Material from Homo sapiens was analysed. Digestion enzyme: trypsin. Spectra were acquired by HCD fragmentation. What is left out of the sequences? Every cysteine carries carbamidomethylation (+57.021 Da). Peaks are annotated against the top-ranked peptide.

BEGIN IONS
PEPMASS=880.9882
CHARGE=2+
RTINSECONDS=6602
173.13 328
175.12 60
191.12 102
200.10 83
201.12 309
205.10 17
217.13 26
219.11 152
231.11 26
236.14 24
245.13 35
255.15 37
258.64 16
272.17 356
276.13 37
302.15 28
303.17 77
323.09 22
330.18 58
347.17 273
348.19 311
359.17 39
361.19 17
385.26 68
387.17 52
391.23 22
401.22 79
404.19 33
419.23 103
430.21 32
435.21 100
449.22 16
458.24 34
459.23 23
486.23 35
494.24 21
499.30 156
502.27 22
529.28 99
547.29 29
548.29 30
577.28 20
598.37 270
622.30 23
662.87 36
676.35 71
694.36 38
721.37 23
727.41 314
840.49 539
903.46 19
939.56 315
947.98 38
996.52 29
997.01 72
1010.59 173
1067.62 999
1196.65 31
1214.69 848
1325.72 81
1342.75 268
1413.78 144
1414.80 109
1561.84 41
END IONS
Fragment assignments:
- 1067.62: y(10)
- 1214.69: y(11)
- 840.49: y(7)
- 272.17: y(2)
- 173.13: a(2)
- 939.56: y(8)
- 727.41: y(6)
- 348.19: b(3)
- 201.12: b(2)
- 347.17: internal-FAQ
- 598.37: y(5)
- 1342.75: y(12)
- 1010.59: y(9)
- 499.30: y(4)
- 219.11: internal-FA
- 1413.78: y(13)
- 419.23: b(4)
- 191.12: internal-FA-CO
- 529.28: b(5)-H2O
- 200.10: internal-AQ
- 1325.72: y(12)-NH3
- 401.22: b(4)-H2O
- 676.35: b(6)-H2O
- 385.26: y(3)
- 175.12: y(1)
- 330.18: b(3)-H2O
- 694.36: b(6)
- 255.15: y(2)-NH3
- 276.13: internal-QF
- 662.87: y(12)-H2O++
- 391.23: a(4)
- 494.24: internal-FAQF
- 903.46: b(9)-H2O
- 205.10: internal-FG
Candidate: TVFAQFGAVLEVNIPR
ID confidence: 0.99
Modifications: none | Theoretical neutral mass: 1759.9621 Da | Explained intensity: 86% | Bonds covered: 14 of 15 | Taxon: Homo sapiens | Measured neutral mass: 1759.962 Da | Residues the ladder does not order: T1-V2